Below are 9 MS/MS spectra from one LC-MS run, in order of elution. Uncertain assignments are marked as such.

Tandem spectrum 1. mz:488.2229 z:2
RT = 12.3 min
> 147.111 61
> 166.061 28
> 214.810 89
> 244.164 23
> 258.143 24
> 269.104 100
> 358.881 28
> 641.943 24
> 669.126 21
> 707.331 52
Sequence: MHTAQMEK
Posterior probability: 0.90
Mass error: -0.1 ppm | Protein match: Small ribosomal subunit protein bS1 (rpsA, P9WH43) | Residues: 427-434 | Species: Mycobacterium tuberculosis
Fragment matches:
ion	m/z
b2	269.10
y1	147.11
y6	707.33
y2-H2O	258.14

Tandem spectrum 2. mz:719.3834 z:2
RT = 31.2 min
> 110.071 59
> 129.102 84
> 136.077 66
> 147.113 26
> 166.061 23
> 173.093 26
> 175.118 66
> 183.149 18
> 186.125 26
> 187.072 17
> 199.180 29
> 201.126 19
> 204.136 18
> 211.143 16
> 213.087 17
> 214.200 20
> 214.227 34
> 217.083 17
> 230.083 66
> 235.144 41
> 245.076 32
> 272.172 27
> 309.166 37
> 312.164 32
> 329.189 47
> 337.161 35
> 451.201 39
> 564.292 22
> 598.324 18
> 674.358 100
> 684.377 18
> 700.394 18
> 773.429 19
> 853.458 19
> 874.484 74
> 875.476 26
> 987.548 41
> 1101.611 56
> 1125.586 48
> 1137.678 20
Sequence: AAGHNITVPFTPGR
Posterior probability: 0.99
Mass error: -0.1 ppm | Protein match: Catalase-peroxidase (katG, P9WIE5) | Residues: 558-571 | Species: Mycobacterium tuberculosis
Fragment matches:
ion	m/z
y6	674.36
y8	874.48
y1	175.12
immonium H	110.07
y10	1101.61
y3	329.19
y9	987.55
b5	451.20
a4	309.17
b4	337.16
y3-NH3	312.16
b6	564.29
y7	773.43

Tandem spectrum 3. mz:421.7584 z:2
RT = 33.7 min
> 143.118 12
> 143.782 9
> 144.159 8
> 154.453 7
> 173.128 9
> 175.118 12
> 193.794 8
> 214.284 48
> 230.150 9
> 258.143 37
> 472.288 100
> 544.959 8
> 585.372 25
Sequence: SGIIPISR
Posterior probability: 0.90
Mass error: +0.1 ppm
Fragment matches:
ion	m/z
y4	472.29
b3	258.14
y5	585.37
y1	175.12
a3	230.15

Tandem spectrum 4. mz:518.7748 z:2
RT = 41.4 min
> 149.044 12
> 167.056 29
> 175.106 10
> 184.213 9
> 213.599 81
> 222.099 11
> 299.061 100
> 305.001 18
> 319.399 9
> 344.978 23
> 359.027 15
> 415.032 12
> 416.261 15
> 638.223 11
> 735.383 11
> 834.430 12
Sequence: TTVGFDVAAR
Posterior probability: 0.90
Mass error: +0.1 ppm | Protein match: 4-hydroxy-tetrahydrodipicolinate synthase (dapA, P9WP25) | Residues: 2-11 | Species: Mycobacterium tuberculosis
Fragment matches:
ion	m/z
y4	416.26
y8	834.43
y7	735.38
a2	175.11

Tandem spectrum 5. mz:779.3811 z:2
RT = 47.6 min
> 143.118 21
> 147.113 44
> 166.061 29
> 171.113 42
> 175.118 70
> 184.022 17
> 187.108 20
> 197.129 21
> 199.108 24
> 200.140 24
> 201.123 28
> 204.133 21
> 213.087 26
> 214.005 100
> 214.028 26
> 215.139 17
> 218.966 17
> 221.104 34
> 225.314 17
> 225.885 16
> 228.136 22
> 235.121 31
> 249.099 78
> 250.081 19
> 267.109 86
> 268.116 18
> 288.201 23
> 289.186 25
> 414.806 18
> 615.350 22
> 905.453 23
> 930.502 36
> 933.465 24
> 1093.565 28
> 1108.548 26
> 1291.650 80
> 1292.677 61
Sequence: EHPTYEDIVGLER
Posterior probability: 0.90
Mass error: +0.4 ppm | Protein match: ESX-1 secretion-associated protein EspB (espB, P9WJD9) | Residues: 222-234 | Species: Mycobacterium tuberculosis
Fragment matches:
ion	m/z
b2	267.11
y11	1291.65
b2-H2O	249.10
y1	175.12
y8	930.50
y9	1093.57

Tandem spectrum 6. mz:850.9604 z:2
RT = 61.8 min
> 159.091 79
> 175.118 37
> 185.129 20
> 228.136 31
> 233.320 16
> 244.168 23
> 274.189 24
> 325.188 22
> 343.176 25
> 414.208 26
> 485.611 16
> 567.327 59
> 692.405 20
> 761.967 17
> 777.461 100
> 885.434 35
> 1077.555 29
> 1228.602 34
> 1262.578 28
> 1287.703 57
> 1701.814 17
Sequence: VGWAPINADPLPPTPR
Posterior probability: 0.90
Mass error: +1.0 ppm | Protein match: Putative NAD(P)H nitroreductase Rv3131 (Rv3131, P9WIZ7) | Residues: 311-326 | Species: Mycobacterium tuberculosis
Fragment matches:
ion	m/z
y7	777.46
immonium W	159.09
y5	567.33
y12	1287.70
y1	175.12
internal-IN	228.14
y10	1077.56
b4	414.21
b3	343.18
internal-PIN	325.19

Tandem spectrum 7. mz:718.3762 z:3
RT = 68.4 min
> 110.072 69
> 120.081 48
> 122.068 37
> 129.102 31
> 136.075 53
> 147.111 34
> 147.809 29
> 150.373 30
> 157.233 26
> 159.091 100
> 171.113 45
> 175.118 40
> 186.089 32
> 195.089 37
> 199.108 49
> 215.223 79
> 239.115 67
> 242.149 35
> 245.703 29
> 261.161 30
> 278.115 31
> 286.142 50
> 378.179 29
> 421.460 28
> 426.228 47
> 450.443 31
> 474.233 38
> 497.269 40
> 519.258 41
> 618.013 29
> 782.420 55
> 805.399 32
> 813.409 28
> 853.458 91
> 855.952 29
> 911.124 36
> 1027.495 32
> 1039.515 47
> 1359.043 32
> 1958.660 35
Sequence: IGANYVPTLNAWADALQAHK
Posterior probability: 0.90
Mass error: +0.1 ppm | Protein match: Cyclopropane mycolic acid synthase 2 (cmaA2, P9WPB5) | Residues: 243-262 | Species: Mycobacterium tuberculosis
Fragment matches:
ion	m/z
immonium W	159.09
y8	853.46
immonium H	110.07
y7	782.42
immonium Y	136.08
y9	1039.52
b2	171.11
b5	519.26
internal-PTLNA	497.27
internal-NYVP	474.23
b3	242.15
y1	147.11
y1-H2O	129.10

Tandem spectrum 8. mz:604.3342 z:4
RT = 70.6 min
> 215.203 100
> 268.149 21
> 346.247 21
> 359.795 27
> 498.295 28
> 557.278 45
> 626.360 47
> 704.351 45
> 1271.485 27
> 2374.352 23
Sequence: VRLEQLQTLTTTAAALFGTSHR
Posterior probability: 0.60
Also possible: other (prob. 0.40)
Fragment matches:
ion	m/z
b5	626.36
y5	557.28
y6	704.35
b4	498.30

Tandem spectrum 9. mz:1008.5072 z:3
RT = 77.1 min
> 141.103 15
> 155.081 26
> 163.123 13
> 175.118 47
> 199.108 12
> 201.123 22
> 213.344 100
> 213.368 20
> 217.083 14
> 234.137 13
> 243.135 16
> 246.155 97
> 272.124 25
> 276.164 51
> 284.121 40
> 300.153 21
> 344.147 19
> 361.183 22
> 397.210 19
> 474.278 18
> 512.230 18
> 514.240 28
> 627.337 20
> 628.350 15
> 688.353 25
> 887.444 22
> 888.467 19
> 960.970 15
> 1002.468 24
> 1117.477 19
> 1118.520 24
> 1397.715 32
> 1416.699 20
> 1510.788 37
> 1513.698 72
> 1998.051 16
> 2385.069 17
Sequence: GDVLELIDDIKDAIPGELDDAQDVLDAR
Posterior probability: 0.90
Mass error: +0.5 ppm | Protein match: Uncharacterized protein Rv2927c (Rv2927c, P9WL15) | Residues: 32-59 | Species: Mycobacterium tuberculosis
Fragment matches:
ion	m/z
y2	246.16
y14	1513.70
y1	175.12
internal-PGE	284.12
b14	1510.79
b13	1397.72
b5	514.24
internal-PG	155.08
b3	272.12
y6	688.35
y9	1002.47
y8	887.44
y3	361.18
internal-DAI	300.15
b27-NH3++	1416.70
b6	627.34
b17-H2O++	888.47
internal-PGELD	512.23
internal-LE	243.14

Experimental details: The sample was taken from Mycobacterium tuberculosis. Cells grown statically in Middlebrook 7H9 with OADC, bead-beating lysis, SDS/DTT, 1D SDS-PAGE, in-gel trypsin digestion (fractionated or total load), C18 cleanup; nano-LC C18 with Q Exactive HF, data-dependent top-25 HCD. Recorded for this sample: material: cells; medium: Middlebrook 7H9 with OADC; extract: whole-cell lysate, in-gel trypsin digest. Digestion of the proteins employed trypsin.